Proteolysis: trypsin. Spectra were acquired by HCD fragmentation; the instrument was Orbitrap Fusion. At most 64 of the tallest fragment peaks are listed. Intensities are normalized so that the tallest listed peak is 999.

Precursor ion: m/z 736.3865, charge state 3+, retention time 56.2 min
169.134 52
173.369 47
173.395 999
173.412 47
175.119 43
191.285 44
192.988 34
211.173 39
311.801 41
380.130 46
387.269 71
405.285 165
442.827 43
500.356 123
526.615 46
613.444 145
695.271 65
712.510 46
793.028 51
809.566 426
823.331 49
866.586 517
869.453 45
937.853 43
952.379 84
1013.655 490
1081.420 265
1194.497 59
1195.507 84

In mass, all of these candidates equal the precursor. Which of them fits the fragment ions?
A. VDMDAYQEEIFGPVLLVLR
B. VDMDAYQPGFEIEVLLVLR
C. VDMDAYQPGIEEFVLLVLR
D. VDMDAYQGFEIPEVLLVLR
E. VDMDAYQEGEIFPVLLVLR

VDMDAYQEEIFGPVLLVLR, candidate A.

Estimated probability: 99%
Assignments:
175.119: y1
387.269: y3
405.285: y7^2
500.356: y4
613.444: y5
695.271: b6
712.510: y6
809.566: y7
823.331: b7
866.586: y8
952.379: b8
1013.655: y9
1081.420: b9
1194.497: b10
1195.507: b10+i